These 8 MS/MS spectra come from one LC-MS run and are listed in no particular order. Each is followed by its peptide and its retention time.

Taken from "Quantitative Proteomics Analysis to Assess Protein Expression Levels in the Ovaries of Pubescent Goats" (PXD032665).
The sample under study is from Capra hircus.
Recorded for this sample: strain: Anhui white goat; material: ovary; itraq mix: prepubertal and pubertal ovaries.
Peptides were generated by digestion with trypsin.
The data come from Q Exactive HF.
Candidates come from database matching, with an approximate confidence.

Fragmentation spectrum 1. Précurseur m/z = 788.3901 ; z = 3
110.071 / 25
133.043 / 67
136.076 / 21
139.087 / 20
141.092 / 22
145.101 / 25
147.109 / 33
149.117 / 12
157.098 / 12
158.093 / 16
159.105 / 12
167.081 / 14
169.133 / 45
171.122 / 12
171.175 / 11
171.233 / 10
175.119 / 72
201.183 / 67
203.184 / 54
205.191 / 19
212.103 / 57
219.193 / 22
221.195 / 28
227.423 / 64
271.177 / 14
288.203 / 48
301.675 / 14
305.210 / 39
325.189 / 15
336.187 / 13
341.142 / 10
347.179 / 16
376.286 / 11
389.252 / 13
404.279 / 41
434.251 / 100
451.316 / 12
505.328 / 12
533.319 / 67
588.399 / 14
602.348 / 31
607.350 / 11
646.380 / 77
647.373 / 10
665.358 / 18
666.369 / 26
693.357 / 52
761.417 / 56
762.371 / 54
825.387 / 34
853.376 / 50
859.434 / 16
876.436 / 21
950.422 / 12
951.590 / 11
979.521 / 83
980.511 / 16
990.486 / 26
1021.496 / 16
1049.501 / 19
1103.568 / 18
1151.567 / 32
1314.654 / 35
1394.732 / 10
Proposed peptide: (itraq8)-EVC(cam)C(cam)PVPNLNN(deam)DGSITLR, firm, 98%
Labelled peaks: 175.12 [y1 +R]; 288.20 [y2 +L]; 389.25 [y3 +T]; 646.38 [y6 +GSI]; 761.42 [y7 +D]; 876.44 [y8 +N(deam)]; 990.49 [y9 +N]; 1103.57 [y10 +L]; 1314.65 [y12 +PN]; 434.25 [b1 +(itraq8)-E]; 533.32 [b2 +V]; 693.36 [b3 +C(cam)]; 853.38 [b4 +C(cam)]; 950.42 [b5 +P]; 1049.50 [b6 +V]; 158.09 [y1-NH3]; 271.18 [y2-NH3]; 505.33 [a2]; 665.36 [a3]; 825.39 [a4]; 133.04 [imm. C(cam)]; 305.21 [whole tag]
RT: 44.6 min

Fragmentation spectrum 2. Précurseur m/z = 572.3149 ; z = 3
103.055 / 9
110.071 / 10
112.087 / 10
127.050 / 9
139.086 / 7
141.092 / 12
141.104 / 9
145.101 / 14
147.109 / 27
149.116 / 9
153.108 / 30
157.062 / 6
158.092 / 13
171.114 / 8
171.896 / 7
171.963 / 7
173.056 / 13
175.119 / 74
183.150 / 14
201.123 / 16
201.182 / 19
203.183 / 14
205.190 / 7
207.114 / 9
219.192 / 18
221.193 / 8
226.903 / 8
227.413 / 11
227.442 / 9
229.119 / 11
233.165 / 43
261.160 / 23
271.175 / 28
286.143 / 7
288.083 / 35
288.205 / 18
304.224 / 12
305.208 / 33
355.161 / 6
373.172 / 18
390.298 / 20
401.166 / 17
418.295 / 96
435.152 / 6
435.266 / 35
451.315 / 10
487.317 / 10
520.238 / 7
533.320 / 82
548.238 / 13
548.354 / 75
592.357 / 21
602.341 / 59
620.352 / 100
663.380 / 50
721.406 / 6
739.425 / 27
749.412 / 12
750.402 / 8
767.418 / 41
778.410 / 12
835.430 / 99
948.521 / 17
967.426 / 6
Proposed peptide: (itraq8)-LN(deam)SFLGDDIFLR, firm, 99%
Labelled peaks: 175.12 [y1 +R]; 288.21 [y2 +L]; 435.27 [y3 +F]; 548.35 [y4 +I]; 663.38 [y5 +D]; 778.41 [y6 +D]; 835.43 [y7 +G]; 948.52 [y8 +L]; 418.30 [b1 +(itraq8)-L]; 533.32 [b2 +N(deam)]; 620.35 [b3 +S]; 767.42 [b4 +F]; 158.09 [y1-NH3]; 271.18 [y2-NH3]; 602.34 [b3-H2O]; 749.41 [b4-H2O]; 750.40 [b4-NH3]; 390.30 [a1]; 592.36 [a3]; 739.43 [a4]; 171.11 [LG internal]; 173.06 [GD internal]; 201.12 [DI-CO internal]; 229.12 [DI internal]; 233.17 [FL-CO internal]; 261.16 [FL internal]; 288.08 [GDD internal]; 401.17 [LGDD internal]; 112.09 [imm. R-NH3]
RT: 57.7 min

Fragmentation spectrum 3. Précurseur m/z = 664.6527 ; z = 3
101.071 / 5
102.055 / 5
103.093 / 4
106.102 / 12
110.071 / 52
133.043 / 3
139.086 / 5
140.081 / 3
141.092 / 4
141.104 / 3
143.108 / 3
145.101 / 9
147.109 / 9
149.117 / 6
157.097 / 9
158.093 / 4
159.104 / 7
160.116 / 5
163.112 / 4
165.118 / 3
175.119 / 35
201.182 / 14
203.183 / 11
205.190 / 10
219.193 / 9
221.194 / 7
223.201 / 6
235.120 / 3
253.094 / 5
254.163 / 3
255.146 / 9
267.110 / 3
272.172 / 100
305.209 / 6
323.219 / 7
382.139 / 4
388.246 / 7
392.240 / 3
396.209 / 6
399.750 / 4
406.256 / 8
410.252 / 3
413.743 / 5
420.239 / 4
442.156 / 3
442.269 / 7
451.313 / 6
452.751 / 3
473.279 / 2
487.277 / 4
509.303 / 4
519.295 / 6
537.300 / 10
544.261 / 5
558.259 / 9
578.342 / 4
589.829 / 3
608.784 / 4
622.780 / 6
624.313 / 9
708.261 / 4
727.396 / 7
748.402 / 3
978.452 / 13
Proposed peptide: (itraq8)-TMPGGN(deam)DHEIFTDPR, good, 85%
Labelled peaks: 175.12 [y1 +R]; 272.17 [y2 +P]; 537.30 [b2 +(itraq8)-TM]; 748.40 [b5 +PGG]; 978.45 [b7 +N(deam)D]; 558.26 [b8++ +H]; 622.78 [b9++ +E]; 158.09 [y1-NH3]; 254.16 [y2-H2O]; 255.15 [y2-NH3]; 519.30 [b2-H2O]; 509.30 [a2]; 253.09 [DH internal]; 267.11 [HE internal]; 382.14 [DHE internal]; 442.16 [PGGN(deam)D internal]; 102.06 [imm. E]; 110.07 [imm. H]
RT: 36.0 min

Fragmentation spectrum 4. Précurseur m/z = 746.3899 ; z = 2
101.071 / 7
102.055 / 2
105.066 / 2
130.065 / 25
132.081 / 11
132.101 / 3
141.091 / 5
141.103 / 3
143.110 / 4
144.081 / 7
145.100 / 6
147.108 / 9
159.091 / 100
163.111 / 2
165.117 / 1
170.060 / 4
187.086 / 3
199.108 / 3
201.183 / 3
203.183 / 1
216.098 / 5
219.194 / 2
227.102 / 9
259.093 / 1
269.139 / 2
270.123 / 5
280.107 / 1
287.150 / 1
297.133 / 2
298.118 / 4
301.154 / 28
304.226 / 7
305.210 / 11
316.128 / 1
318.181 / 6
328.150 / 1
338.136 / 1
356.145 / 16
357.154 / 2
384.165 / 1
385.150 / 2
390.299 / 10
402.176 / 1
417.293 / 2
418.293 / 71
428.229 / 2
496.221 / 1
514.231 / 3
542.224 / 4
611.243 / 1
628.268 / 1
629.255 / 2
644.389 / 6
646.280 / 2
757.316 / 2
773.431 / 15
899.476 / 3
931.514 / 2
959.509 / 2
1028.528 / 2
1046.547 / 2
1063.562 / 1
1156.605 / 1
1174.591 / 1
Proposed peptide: (itraq8)-LPEEWSQWL, firm, 99%
Labelled peaks: 132.10 [y1 +L]; 318.18 [y2 +W]; 418.29 [b1 +(itraq8)-L]; 644.39 [b3 +PE]; 773.43 [b4 +E]; 959.51 [b5 +W]; 1046.55 [b6 +S]; 1174.59 [b7 +Q]; 428.23 [y3-H2O]; 1028.53 [b6-H2O]; 1156.61 [b7-H2O]; 390.30 [a1]; 931.51 [a5]; 199.11 [PE-CO internal]; 216.10 [SQ internal]; 227.10 [PE internal]; 259.09 [EE internal]; 298.12 [EW-H2O internal]; 316.13 [EW internal]; 338.14 [PEE-H2O internal]; 356.15 [PEE internal]; 384.17 [WSQ-H2O internal]; 402.18 [WSQ internal]; 542.22 [PEEW internal]; 629.26 [PEEWS internal]; 757.32 [PEEWSQ internal]; 101.07 [imm. Q]; 102.06 [imm. E]; 159.09 [imm. W]; 305.21 [whole tag]
RT: 59.9 min

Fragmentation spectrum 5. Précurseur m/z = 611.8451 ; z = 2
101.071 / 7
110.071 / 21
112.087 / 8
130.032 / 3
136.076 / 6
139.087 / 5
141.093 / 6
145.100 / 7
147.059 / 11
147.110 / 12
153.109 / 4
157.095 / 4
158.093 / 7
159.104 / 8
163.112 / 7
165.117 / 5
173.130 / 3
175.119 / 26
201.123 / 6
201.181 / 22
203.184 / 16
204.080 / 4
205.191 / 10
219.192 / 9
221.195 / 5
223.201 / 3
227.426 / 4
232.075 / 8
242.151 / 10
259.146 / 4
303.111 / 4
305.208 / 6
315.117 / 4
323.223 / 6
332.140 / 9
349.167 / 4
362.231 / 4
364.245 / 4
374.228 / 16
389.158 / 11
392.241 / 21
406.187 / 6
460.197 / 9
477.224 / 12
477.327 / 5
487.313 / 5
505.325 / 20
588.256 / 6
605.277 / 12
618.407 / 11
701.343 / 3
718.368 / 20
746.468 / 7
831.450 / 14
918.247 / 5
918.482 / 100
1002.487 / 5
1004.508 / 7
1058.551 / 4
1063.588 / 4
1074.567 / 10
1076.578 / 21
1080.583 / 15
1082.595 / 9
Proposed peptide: (itraq8)-SIIQAGC(pam)R, good, 90%
Labelled peaks: 175.12 [y1 +R]; 349.17 [y2 +C(pam)]; 406.19 [y3 +G]; 477.22 [y4 +A]; 605.28 [y5 +Q]; 718.37 [y6 +I]; 831.45 [y7 +I]; 392.24 [b1 +(itraq8)-S]; 505.33 [b2 +I]; 618.41 [b3 +I]; 746.47 [b4 +Q]; 158.09 [y1-NH3]; 332.14 [y2-NH3]; 389.16 [y3-NH3]; 460.20 [y4-NH3]; 588.26 [y5-NH3]; 701.34 [y6-NH3]; 487.31 [b2-H2O]; 364.25 [a1]; 477.33 [a2]; 303.11 [AGC(pam) internal]; 101.07 [imm. Q]; 112.09 [imm. R-NH3]
RT: 28.9 min

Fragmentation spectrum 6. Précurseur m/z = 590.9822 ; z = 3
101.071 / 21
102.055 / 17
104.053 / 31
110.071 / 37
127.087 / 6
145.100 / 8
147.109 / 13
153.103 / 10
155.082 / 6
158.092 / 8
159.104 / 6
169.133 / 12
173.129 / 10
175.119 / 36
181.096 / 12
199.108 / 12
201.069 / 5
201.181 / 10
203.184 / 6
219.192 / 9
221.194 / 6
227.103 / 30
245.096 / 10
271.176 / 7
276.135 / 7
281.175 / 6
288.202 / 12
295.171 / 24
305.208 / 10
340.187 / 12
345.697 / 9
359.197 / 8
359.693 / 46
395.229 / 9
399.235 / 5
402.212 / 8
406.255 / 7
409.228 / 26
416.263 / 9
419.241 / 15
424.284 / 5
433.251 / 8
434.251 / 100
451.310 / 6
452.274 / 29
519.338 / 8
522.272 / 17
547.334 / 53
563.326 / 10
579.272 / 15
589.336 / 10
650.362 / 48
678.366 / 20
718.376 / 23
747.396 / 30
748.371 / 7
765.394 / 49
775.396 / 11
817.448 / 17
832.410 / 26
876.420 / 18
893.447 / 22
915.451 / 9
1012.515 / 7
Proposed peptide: (itraq8)-EIMSLQN(deam)SFQLR, firm, 99%
Labelled peaks: 175.12 [y1 +R]; 288.20 [y2 +L]; 416.26 [y3 +Q]; 563.33 [y4 +F]; 650.36 [y5 +S]; 765.39 [y6 +N(deam)]; 893.45 [y7 +Q]; 434.25 [b1 +(itraq8)-E]; 547.33 [b2 +I]; 158.09 [y1-NH3]; 271.18 [y2-NH3]; 399.24 [y3-NH3]; 748.37 [y6-NH3]; 876.42 [y7-NH3]; 747.40 [b4-H2O]; 406.26 [a1]; 519.34 [a2]; 276.14 [FQ internal]; 101.07 [imm. Q]; 102.06 [imm. E]; 104.05 [imm. M]
RT: 49.2 min

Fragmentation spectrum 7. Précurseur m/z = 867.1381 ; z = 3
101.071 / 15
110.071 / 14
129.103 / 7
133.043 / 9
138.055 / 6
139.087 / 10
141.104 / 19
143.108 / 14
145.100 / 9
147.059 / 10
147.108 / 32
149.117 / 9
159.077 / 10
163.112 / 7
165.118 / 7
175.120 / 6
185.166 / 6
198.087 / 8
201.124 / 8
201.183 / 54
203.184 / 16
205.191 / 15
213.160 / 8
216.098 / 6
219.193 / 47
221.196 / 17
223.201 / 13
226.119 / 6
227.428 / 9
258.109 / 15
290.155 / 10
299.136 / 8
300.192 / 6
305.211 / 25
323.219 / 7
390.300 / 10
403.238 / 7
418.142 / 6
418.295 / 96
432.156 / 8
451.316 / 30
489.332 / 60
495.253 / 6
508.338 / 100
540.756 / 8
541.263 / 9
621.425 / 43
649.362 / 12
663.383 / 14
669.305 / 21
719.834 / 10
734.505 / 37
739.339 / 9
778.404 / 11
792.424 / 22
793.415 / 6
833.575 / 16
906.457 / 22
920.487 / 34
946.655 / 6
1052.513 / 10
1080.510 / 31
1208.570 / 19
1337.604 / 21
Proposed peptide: (itraq8)-IAC(pam)EQC(cam)QETGASLVLLGK(itraq8), good, 90%
Labelled peaks: 451.32 [y1 +K(itraq8)]; 508.34 [y2 +G]; 621.43 [y3 +L]; 734.51 [y4 +L]; 833.58 [y5 +V]; 946.66 [y6 +L]; 418.30 [b1 +(itraq8)-I]; 489.33 [b2 +A]; 663.38 [b3 +C(pam)]; 792.42 [b4 +E]; 920.49 [b5 +Q]; 1080.51 [b6 +C(cam)]; 1208.57 [b7 +Q]; 1337.60 [b8 +E]; 390.30 [a1]; 1052.51 [a6]; 159.08 [TG internal]; 185.17 [LV-CO internal]; 198.09 [GAS-H2O internal]; 201.12 [SL internal]; 213.16 [LV internal]; 216.10 [GAS internal]; 258.11 [EQ internal]; 300.19 [SLV internal]; 432.16 [C(pam)EQ internal]; 101.07 [imm. Q]; 133.04 [imm. C(cam)]; 305.21 [whole tag]
RT: 48.8 min

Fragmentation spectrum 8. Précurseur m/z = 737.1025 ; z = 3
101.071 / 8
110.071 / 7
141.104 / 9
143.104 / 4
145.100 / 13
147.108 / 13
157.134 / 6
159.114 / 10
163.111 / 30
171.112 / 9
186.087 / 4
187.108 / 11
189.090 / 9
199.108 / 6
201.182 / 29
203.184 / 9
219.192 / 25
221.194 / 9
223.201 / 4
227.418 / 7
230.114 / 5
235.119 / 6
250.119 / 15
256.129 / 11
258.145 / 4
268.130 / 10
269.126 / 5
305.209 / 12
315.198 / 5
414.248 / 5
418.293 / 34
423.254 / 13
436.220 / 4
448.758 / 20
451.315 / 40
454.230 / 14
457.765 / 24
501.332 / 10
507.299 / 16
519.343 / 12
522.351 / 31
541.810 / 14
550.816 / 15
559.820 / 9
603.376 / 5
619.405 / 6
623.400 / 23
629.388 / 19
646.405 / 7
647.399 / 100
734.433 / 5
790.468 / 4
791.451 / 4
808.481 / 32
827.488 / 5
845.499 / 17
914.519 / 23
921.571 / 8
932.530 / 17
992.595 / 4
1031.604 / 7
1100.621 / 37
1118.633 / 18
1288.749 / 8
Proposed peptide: (itraq8)-LTQPTSVSVALGQTAK(itraq8), firm, 99%
Labelled peaks: 451.32 [y1 +K(itraq8)]; 522.35 [y2 +A]; 623.40 [y3 +T]; 808.48 [y5 +GQ]; 921.57 [y6 +L]; 992.60 [y7 +A]; 418.29 [b1 +(itraq8)-L]; 519.34 [b2 +T]; 647.40 [b3 +Q]; 845.50 [b5 +PT]; 932.53 [b6 +S]; 1031.60 [b7 +V]; 1118.63 [b8 +S]; 1288.75 [b10 +VA]; 734.43 [y4-NH3]; 790.47 [y5-H2O]; 791.45 [y5-NH3]; 501.33 [b2-H2O]; 629.39 [b3-H2O]; 827.49 [b5-H2O]; 914.52 [b6-H2O]; 1100.62 [b8-H2O]; 619.41 [a3]; 171.11 [VA internal]; 186.09 [GQ internal]; 187.11 [SV internal]; 199.11 [PT internal]; 230.11 [TQ internal]; 258.15 [SVA internal]; 101.07 [imm. Q]; 305.21 [whole tag]
RT: 42.7 min